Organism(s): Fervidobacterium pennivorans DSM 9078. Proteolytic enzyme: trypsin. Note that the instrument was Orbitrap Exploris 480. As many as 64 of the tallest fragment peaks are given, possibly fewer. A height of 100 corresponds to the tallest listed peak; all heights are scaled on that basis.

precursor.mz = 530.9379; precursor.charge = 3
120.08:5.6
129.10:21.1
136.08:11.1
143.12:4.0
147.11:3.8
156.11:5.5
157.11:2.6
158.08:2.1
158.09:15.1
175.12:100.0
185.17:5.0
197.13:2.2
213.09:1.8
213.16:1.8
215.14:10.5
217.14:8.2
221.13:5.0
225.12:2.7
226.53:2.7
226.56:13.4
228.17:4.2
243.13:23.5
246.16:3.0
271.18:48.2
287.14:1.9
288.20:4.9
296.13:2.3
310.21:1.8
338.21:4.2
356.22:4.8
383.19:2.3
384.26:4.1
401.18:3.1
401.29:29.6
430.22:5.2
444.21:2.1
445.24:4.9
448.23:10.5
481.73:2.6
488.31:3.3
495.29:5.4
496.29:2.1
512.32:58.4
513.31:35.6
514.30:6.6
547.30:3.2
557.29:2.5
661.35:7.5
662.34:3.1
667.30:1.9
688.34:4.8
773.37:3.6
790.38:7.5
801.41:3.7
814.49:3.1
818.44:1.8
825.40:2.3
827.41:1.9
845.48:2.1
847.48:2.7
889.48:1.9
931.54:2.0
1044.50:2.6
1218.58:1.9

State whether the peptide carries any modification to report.
Yes, it has oxidation on W11.

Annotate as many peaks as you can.
| m/z | ion |
|---|---|
| 175.12 | y1 |
| 246.16 | y2 |
| 448.23 | y3 |
| 547.30 | y4 |
| 661.35 | y5 |
| 790.38 | y6 |
| 1218.58 | y10 |
| 688.34 | b6 |
| 801.41 | b7 |
| 1044.50 | b9 |
| 157.11 | y1-H2O |
| 158.09 | y1-NH3 |
| 430.22 | y3-H2O |
| 217.14 | a2 |
| 444.21 | internal KEEG |

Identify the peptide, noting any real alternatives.
MLKEEGIENVW[+15.9949]AR (probable)

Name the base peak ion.
m/z 175.12 corresponds to y1, i.e. the last residue (R), charge 1+.

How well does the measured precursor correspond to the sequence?
That is an error of +2.9 ppm, since the calculated m/z is 530.9363.

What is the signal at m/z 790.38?
What appears at m/z 790.38 is y6, namely the last 6 residues (ENVWAR), charge 1+.